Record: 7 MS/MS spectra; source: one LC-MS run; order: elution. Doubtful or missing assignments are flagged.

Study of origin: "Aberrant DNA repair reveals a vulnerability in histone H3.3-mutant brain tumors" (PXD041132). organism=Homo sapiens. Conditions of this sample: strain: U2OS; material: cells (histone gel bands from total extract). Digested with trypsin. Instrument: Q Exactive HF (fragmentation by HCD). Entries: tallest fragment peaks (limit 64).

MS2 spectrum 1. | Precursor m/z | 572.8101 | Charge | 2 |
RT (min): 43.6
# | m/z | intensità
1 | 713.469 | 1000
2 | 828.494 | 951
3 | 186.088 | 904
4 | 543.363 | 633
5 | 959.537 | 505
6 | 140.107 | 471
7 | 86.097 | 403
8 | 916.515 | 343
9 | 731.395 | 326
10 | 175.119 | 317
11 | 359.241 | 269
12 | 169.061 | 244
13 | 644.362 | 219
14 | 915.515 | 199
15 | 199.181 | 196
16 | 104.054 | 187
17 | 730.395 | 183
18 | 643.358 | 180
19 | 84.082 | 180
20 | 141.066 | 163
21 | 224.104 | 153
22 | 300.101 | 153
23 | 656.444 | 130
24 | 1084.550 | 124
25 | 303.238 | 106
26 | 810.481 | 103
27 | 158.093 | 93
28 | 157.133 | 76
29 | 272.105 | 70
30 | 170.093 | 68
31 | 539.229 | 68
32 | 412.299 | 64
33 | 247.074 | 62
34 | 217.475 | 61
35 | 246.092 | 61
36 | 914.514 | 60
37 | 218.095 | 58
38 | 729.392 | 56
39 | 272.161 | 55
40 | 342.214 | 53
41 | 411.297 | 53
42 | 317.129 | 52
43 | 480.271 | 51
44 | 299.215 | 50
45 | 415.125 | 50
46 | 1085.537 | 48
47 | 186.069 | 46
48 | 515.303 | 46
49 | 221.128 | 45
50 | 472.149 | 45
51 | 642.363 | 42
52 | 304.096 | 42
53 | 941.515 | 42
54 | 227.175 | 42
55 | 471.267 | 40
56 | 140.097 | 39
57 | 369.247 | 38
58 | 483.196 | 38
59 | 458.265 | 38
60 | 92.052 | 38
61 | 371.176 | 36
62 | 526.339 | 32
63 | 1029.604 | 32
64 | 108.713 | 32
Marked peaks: 175.119 = y1; 359.241 = y2; 543.363 = y3; 656.444 = y4; 713.469 = y5; 828.494 = y6; 959.537 = y7; 480.271 = y7++; 186.088 = b2; 317.129 = b3; 342.214 = y2-NH3; 526.339 = y3-NH3; 810.481 = y6-H2O; 471.267 = y7-H2O++; 169.061 = b2-NH3; 300.101 = b3-NH3; 415.125 = b4-NH3; 472.149 = b5-NH3; 158.093 = a2; 218.095 = internal NM-CO; 246.092 = internal NM; 247.074 = internal MD; 304.096 = internal MDG; 86.097 = imm L/I; 104.054 = imm M
Candidate peptides:
  ANMDGLK(+56.03)K(+56.03)R (prob. 90%)
Chemical formula: C48H85N15O15S | Matched intensity: 61% | Protein: Signal recognition particle 14 kDa protein (SRP14, P37108) | Residues: 89-97

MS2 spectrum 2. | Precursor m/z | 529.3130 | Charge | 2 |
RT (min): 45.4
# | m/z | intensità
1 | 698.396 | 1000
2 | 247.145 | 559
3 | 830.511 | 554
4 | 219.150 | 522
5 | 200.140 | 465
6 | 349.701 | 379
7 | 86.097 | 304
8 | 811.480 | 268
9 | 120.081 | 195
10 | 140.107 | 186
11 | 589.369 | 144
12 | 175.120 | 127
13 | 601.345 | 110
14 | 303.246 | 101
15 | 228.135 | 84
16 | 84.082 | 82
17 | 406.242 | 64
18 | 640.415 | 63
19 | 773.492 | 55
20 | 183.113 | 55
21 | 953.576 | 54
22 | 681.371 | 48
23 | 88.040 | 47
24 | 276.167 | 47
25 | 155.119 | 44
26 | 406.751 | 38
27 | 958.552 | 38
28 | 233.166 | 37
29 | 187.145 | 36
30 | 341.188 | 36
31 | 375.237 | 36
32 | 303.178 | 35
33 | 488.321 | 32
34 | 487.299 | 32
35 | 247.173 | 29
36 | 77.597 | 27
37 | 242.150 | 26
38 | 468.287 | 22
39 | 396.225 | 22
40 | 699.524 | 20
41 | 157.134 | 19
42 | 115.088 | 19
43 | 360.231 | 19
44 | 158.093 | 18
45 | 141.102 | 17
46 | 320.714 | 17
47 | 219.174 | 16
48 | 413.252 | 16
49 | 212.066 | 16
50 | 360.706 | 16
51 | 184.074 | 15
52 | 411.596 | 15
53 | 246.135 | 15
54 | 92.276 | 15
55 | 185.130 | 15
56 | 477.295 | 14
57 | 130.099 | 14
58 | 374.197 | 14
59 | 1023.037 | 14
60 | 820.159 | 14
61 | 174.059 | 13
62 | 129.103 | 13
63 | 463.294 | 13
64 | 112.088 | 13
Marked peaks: 175.120 = y1; 303.178 = y2; 487.299 = y3; 601.345 = y4; 698.396 = y5; 349.701 = y5++; 811.480 = y6; 406.242 = y6++; 958.552 = y7; 247.145 = b2; 360.231 = b3; 158.093 = y1-NH3; 681.371 = y5-NH3; 341.188 = y5-NH3++; 219.150 = a2; 396.225 = internal PNK(+56.03); 86.097 = imm L/I; 112.088 = imm R-NH3; 120.081 = imm F
Candidate peptides:
  VFLPNK(+56.03)QR (prob. 90%)
Chemical formula: C49H80N14O12 | Matched intensity: 59%

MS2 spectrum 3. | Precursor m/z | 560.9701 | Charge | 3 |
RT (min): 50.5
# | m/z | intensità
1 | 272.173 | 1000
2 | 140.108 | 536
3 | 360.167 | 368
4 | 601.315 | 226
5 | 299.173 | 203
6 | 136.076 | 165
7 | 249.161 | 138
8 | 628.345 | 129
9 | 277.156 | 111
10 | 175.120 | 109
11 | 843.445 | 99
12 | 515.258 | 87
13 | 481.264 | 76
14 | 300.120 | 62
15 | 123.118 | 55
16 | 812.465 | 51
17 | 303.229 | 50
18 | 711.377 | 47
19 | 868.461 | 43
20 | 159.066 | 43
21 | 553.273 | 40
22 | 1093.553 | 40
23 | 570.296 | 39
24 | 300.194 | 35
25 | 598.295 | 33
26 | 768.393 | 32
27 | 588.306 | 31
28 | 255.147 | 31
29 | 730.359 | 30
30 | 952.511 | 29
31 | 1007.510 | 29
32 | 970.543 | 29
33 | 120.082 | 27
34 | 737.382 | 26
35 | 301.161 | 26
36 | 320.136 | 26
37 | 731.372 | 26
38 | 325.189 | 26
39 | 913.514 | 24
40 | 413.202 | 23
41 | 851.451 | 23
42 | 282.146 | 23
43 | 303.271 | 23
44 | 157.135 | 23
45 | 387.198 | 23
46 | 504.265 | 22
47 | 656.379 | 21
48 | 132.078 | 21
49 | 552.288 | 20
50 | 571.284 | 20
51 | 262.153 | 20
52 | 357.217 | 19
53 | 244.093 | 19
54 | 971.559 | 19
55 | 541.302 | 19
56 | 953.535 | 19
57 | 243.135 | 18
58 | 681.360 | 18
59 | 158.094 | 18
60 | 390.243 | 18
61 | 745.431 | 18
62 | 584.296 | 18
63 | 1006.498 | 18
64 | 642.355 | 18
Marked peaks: 175.120 = y1; 272.173 = y2; 387.198 = y3; 515.258 = y4; 628.345 = y5; 812.465 = y6; 913.514 = y7; 970.543 = y8; 299.173 = b2; 711.377 = b6; 768.393 = b7; 158.094 = y1-NH3; 255.147 = y2-NH3; 282.146 = b2-NH3; 300.120 = internal PSD; 413.202 = internal PSDL; 541.302 = internal K(+56.03)LQD
Candidate peptides:
  NK(+56.03)PSDLGTK(+56.03)LQDPR (prob. 85%)
  something unlisted (prob. 15%)
Chemical formula: C72H121N21O25 | Matched intensity: 41% | Protein: Stress-induced-phosphoprotein 1 (STIP1, P31948) | Residues: 161-174

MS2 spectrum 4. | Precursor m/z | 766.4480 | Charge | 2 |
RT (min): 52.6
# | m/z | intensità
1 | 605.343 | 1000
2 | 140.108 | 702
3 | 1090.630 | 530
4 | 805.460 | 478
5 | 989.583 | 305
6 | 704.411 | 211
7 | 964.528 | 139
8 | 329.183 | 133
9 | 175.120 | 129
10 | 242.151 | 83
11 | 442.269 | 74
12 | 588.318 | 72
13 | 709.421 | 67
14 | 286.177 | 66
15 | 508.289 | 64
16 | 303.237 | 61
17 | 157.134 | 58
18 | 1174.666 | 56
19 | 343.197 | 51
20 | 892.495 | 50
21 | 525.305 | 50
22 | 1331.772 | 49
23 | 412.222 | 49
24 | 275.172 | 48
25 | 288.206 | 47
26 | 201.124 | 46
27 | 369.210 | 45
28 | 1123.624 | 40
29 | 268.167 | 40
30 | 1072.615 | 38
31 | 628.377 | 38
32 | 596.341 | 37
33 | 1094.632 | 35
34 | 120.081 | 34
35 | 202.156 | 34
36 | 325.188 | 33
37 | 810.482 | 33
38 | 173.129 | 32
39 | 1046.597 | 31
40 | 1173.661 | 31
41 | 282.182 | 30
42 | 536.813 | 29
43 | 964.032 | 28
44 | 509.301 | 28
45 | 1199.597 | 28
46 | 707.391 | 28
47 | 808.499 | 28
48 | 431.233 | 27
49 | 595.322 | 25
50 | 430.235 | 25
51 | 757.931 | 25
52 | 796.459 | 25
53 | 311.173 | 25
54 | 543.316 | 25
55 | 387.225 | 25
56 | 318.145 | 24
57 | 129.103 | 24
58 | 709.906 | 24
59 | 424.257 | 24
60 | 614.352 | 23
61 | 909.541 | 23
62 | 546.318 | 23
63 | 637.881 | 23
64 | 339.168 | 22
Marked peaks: 175.120 = y1; 288.206 = y2; 508.289 = y4; 605.343 = y5; 704.411 = y6; 805.460 = y7; 989.583 = y8; 1090.630 = y9; 637.881 = y10++; 1331.772 = y11; 709.906 = y12++; 201.124 = b2; 442.269 = b4; 543.316 = b5; 588.318 = y5-NH3; 1072.615 = y9-H2O; 536.813 = y9-H2O++; 424.257 = b4-H2O; 525.305 = b5-H2O; 709.421 = b6-H2O; 810.482 = b7-H2O; 909.541 = b8-H2O; 173.129 = a2; 757.931 = precursor-NH3++; 242.151 = internal GK(+56.03); 268.167 = internal K(+56.03)T-H2O; 286.177 = internal K(+56.03)T; 311.173 = internal SGK(+56.03)-H2O; 318.145 = internal PGY; 325.188 = internal GK(+56.03)T-H2O; 329.183 = internal SGK(+56.03); 343.197 = internal GK(+56.03)T; 387.225 = internal TK(+56.03)T; 430.235 = internal SGK(+56.03)T; 431.233 = internal PGYL
Candidate peptides:
  LSGK(+56.03)TK(+56.03)TVPGYLR (prob. 90%)
Chemical formula: C70H118N18O20 | Matched intensity: 69% | Protein: Multivesicular body subunit 12A (MVB12A, Q96EY5) | Residues: 124-136

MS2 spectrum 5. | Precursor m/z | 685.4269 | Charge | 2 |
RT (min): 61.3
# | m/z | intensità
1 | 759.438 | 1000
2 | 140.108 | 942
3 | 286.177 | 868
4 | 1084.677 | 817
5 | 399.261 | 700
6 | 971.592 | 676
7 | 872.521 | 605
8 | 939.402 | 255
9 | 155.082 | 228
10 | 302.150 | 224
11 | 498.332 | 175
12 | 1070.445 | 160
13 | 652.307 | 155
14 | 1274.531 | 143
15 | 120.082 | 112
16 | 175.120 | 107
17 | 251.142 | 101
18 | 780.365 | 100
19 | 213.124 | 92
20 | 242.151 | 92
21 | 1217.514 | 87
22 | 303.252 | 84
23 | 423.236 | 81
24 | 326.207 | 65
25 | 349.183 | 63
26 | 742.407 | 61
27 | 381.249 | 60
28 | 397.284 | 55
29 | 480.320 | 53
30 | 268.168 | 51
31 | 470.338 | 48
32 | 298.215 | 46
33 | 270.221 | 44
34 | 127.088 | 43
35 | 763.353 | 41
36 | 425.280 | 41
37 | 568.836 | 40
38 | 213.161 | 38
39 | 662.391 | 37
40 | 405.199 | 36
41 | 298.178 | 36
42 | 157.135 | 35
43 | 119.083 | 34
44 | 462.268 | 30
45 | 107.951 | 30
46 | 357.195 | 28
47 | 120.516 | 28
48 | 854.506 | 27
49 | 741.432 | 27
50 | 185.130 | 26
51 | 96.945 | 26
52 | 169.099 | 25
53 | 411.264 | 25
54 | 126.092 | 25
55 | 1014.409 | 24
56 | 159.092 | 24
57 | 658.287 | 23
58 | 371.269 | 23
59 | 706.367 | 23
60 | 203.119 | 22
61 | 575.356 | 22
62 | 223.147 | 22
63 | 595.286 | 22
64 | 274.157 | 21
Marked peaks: 175.120 = y1; 349.183 = y3; 462.268 = y4; 575.356 = y5; 662.391 = y6; 759.438 = y7; 872.521 = y8; 971.592 = y9; 1084.677 = y10; 286.177 = b2; 399.261 = b3; 498.332 = b4; 741.432 = y7-H2O; 742.407 = y7-NH3; 854.506 = y8-H2O; 268.168 = b2-H2O; 381.249 = b3-H2O; 480.320 = b4-H2O; 371.269 = a3; 470.338 = a4; 213.161 = internal LV; 270.221 = internal K(+56.03)L-CO; 298.178 = internal LPS; 298.215 = internal K(+56.03)L; 397.284 = internal K(+56.03)LV; 411.264 = internal LPSL
Candidate peptides:
  TK(+56.03)LVLPSLISSR (prob. 90%)
Chemical formula: C62H112N16O18 | Matched intensity: 62% | Protein: Methanethiol oxidase (SELENBP1, Q13228) | Residues: 92-103

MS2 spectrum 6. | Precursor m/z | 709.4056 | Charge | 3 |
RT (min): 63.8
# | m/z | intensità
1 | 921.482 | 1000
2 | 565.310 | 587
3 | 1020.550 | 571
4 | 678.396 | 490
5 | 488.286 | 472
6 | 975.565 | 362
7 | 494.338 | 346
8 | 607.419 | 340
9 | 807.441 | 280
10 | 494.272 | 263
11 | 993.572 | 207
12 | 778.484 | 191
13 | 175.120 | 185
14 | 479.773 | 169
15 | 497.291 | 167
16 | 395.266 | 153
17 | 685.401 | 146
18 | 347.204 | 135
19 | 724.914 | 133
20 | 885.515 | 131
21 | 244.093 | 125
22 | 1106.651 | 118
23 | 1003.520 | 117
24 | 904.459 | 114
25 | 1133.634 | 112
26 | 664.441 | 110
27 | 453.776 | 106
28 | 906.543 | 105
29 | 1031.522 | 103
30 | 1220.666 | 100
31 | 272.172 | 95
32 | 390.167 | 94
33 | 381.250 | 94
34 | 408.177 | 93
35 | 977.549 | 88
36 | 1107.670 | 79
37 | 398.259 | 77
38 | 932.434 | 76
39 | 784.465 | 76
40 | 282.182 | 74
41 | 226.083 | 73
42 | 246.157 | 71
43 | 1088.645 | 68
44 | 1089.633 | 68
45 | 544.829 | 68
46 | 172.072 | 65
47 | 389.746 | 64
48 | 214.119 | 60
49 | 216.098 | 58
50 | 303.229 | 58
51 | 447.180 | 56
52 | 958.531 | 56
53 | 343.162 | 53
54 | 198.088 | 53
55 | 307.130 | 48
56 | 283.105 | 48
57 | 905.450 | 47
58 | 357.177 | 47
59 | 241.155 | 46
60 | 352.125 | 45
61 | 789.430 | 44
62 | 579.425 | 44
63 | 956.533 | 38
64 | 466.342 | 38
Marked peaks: 175.120 = y1; 246.157 = y2; 347.204 = y3; 494.272 = y4; 565.310 = y5; 678.396 = y6; 807.441 = y7; 921.482 = y8; 1020.550 = y9; 1133.634 = y10; 1220.666 = y11; 958.531 = y17++; 395.266 = b3; 494.338 = b4; 607.419 = b5; 664.441 = b6; 778.484 = b7; 389.746 = b7++; 906.543 = b8; 453.776 = b8++; 993.572 = b9; 497.291 = b9++; 1106.651 = b10; 724.914 = b13++; 789.430 = y7-H2O; 904.459 = y8-NH3; 1003.520 = y9-NH3; 975.565 = b9-H2O; 488.286 = b9-H2O++; 1088.645 = b10-H2O; 1089.633 = b10-NH3; 544.829 = b10-H2O++; 466.342 = a4; 579.425 = a5; 172.072 = internal GN; 198.088 = internal QS-H2O; 214.119 = internal VN; 216.098 = internal QS; 226.083 = internal NE-H2O; 244.093 = internal NE; 282.182 = internal PK(+56.03); 343.162 = internal VNE; 357.177 = internal NEL; 381.250 = internal PK(+56.03)V
Candidate peptides:
  LPK(+56.03)VIGNQSLVNELAFTAR (prob. 70%)
  something unlisted (prob. 30%)

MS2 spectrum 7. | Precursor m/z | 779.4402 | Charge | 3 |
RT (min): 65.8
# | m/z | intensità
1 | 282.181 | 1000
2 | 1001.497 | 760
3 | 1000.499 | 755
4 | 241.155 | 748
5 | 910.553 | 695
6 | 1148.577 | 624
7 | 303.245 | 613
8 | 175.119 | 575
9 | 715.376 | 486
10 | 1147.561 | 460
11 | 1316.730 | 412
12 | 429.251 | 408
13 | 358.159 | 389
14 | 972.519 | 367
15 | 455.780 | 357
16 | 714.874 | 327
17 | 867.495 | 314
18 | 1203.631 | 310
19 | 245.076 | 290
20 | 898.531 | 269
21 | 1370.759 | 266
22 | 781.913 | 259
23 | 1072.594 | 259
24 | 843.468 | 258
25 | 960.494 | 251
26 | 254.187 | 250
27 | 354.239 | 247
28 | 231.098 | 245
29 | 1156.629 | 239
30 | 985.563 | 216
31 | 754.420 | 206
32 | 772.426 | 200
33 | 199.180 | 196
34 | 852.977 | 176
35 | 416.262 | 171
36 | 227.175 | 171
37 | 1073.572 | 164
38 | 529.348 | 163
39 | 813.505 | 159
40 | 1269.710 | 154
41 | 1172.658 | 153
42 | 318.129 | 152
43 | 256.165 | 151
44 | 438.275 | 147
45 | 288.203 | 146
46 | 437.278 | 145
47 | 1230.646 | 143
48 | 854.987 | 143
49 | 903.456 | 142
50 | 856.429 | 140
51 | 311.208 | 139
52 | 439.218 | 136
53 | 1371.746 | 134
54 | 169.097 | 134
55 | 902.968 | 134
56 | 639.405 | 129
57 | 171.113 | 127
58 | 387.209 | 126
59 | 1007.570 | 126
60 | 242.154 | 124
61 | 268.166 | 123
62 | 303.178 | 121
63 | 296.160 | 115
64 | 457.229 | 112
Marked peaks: 175.119 = y1; 303.178 = y2; 416.262 = y3; 529.348 = y4; 772.426 = y6; 843.468 = y7; 972.519 = y8; 1156.629 = y9; 1269.710 = y10; 1370.759 = y11; 854.987 = y15++; 245.076 = b2; 358.159 = b3; 457.229 = b4; 754.420 = y6-H2O; 439.218 = b4-H2O; 1072.594 = b20-NH3++; 268.166 = internal VAP
Candidate peptides:
  EDLVVAPAGITLK(+56.03)EANEILQR picked at isotope +1 (prob. 90%)
Chemical formula: C103H175N27O34 | Matched intensity: 24% | Protein: Inosine-5'-monophosphate dehydrogenase 2 (IMPDH2, P12268) | Residues: 183-203